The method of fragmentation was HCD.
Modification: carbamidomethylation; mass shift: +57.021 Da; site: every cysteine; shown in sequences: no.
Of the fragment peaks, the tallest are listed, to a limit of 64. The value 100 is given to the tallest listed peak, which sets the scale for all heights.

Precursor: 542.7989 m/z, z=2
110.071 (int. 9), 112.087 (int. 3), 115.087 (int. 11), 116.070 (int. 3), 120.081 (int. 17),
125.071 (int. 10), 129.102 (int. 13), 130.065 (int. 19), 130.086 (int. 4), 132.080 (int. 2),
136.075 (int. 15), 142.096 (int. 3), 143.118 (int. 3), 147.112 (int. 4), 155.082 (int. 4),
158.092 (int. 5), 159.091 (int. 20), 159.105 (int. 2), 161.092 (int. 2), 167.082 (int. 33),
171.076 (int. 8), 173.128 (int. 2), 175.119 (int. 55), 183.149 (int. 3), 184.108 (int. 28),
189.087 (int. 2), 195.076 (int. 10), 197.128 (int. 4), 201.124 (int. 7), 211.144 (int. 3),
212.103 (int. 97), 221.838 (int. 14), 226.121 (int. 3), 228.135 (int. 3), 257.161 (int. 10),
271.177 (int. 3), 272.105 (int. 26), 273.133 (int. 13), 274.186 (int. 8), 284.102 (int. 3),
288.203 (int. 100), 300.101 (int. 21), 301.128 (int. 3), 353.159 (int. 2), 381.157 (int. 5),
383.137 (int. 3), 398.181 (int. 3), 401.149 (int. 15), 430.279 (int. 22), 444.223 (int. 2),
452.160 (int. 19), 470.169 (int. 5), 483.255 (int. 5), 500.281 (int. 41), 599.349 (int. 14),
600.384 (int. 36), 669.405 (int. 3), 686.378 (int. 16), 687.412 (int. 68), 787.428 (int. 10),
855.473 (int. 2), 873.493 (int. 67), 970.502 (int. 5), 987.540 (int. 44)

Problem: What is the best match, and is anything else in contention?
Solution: PNWSGIGVVR 0.99

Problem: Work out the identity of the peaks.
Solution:
ion	m/z
Imm-R-NH3	112.087
y1-NH3	158.092
Imm-W	159.091
y1	175.119
a2	184.108
b2-NH3	195.076
b2	212.103
int. GIG	228.135
y2-NH3	257.161
int. NW-CO	273.133
y2	274.186
int. NW	301.128
b3-NH3	381.157
b3	398.181
y4	430.279
int. WSGI	444.223
y6	600.384
y7-H2O	669.405
y7	687.412
y8-H2O	855.473
y8	873.493
y9-NH3	970.502
y9	987.540

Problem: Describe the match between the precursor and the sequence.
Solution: Against the calculated m/z of 542.7985, the error is +0.7 ppm.

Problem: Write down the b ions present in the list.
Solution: b2 and b3.

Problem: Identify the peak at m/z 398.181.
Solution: What appears at m/z 398.181 is b3, namely the first 3 residues (PNW), charge 1+.

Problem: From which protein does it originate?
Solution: Pyridoxal-dependent decarboxylase domain-containing protein 1 (PDXDC1, Q6P996), residues 515 to 524.